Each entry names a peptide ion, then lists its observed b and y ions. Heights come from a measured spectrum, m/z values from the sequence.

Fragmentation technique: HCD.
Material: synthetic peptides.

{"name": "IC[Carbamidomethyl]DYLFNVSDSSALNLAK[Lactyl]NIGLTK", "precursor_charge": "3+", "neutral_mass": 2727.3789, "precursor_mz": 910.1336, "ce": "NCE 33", "ions": [[147.113,19,"y1"],[248.160,41,"y2"],[361.245,19,"y3"],[418.266,67,"y4"],[423.258,4,"y7^2"],[458.777,2,"y8^2"],[515.319,4,"y9^2"],[531.350,24,"y5"],[645.393,49,"y6"],[665.296,2,"b5"],[845.509,56,"y7"],[916.546,100,"y8"],[1029.630,38,"y9"],[1143.673,65,"y10"],[1256.757,24,"y11"],[1291.644,7,"b23^2"],[1327.794,11,"y12"],[1414.826,6,"y13"],[1501.858,3,"y14"],[1616.885,3,"y15"],[1703.917,8,"y16"]]}

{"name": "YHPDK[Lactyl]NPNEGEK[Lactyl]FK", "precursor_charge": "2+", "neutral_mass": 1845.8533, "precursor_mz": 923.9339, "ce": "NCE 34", "ions": [[147.113,7,"y1"],[294.181,8,"y2"],[301.130,100,"b2"],[494.297,9,"y3"],[680.361,13,"y5"],[713.325,4,"b5"],[773.873,7,"y12^2"],[809.404,4,"y6"],[827.368,6,"b6"],[842.402,2,"y13^2"],[923.447,3,"y7"],[1020.500,45,"y8"],[1134.543,10,"y9"],[1334.659,7,"y10"],[1353.571,3,"b11"],[1449.686,7,"y11"],[1546.738,43,"y12"]]}

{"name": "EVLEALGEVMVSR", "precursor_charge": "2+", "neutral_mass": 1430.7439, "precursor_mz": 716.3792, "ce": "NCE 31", "ions": [[175.119,22,"y1"],[229.118,44,"b2"],[262.151,11,"y2"],[342.202,17,"b3"],[361.219,4,"y3"],[445.742,2,"y8^2"],[471.245,5,"b4"],[492.260,13,"y4"],[542.282,14,"b5"],[545.782,1,"y10^2"],[591.328,20,"y5"],[655.366,2,"b6"],[712.388,1,"b7"],[720.371,12,"y6"],[777.392,100,"y7"],[841.430,1,"b8"],[890.476,49,"y8"],[961.514,60,"y9"],[1071.539,1,"b10"],[1090.556,38,"y10"],[1203.640,25,"y11"]]}

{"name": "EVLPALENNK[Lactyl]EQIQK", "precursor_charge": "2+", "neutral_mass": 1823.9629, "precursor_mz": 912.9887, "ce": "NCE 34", "ions": [[147.113,20,"y1"],[229.118,100,"b2"],[275.171,26,"y2"],[342.202,9,"b3"],[388.255,19,"y3"],[510.292,5,"b5"],[516.314,23,"y4"],[623.376,2,"b6"],[645.357,25,"y5"],[658.346,3,"y10^2"],[742.391,47,"y12^2"],[798.933,8,"y13^2"],[845.473,19,"y6"],[959.516,21,"y7"],[1073.559,44,"y8"],[1202.601,51,"y9"],[1315.685,31,"y10"],[1386.722,24,"y11"],[1483.775,61,"y12"]]}

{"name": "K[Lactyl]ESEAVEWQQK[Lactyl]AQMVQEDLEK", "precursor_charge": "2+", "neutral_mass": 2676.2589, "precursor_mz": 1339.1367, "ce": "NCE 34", "ions": [[147.113,16,"y1"],[330.166,100,"b2"],[389.239,21,"y3"],[417.198,31,"b3"],[504.266,33,"y4"],[617.278,30,"b5"],[633.309,45,"y5"],[644.296,26,"b10^2"],[716.346,32,"b6"],[744.354,34,"b11^2"],[761.368,68,"y6"],[845.389,32,"b7"],[860.436,51,"y7"],[991.477,59,"y8"],[1031.468,14,"b8"],[1119.535,47,"y9"],[1190.572,80,"y10"],[1390.688,43,"y11"],[1518.747,23,"y12"],[1646.805,17,"y13"],[1832.885,25,"y14"],[1961.927,21,"y15"]]}

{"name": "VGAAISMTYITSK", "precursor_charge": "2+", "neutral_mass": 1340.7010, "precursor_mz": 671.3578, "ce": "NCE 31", "ions": [[147.113,25,"y1"],[157.097,76,"b2"],[228.134,95,"b3"],[234.145,14,"y2"],[299.171,74,"b4"],[335.193,42,"y3"],[412.255,12,"b5"],[448.277,15,"y4"],[465.734,1,"y8^2"],[499.287,1,"b6"],[522.276,2,"y9^2"],[593.313,1,"y11^2"],[611.340,14,"y5"],[630.328,4,"b7"],[712.388,24,"y6"],[731.376,1,"b8"],[843.428,14,"y7"],[930.460,100,"y8"],[1007.523,3,"b10"],[1043.544,39,"y9"],[1114.581,16,"y10"],[1185.618,5,"y11"],[1195.603,1,"b12"],[1242.640,14,"y12"]]}

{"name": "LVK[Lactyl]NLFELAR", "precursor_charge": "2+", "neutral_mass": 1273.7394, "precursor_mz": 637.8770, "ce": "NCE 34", "ions": [[175.119,60,"y1"],[213.160,20,"b2"],[246.156,7,"y2"],[359.240,18,"y3"],[413.276,12,"b3"],[488.283,15,"y4"],[531.801,4,"y8^2"],[635.351,43,"y5"],[748.435,38,"y6"],[862.478,90,"y7"],[1062.594,100,"y8"],[1161.663,9,"y9"]]}

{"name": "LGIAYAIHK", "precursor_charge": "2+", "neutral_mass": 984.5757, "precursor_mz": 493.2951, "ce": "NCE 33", "ions": [[147.113,26,"y1"],[171.113,32,"b2"],[284.172,81,"y2"],[284.197,22,"b3"],[316.182,4,"y5^2"],[351.700,6,"y6^2"],[355.234,4,"b4"],[397.256,20,"y3"],[408.242,6,"y7^2"],[436.753,8,"y8^2"],[468.293,23,"y4"],[589.334,5,"b6"],[631.356,68,"y5"],[702.393,100,"y6"],[815.477,17,"y7"],[872.499,69,"y8"]]}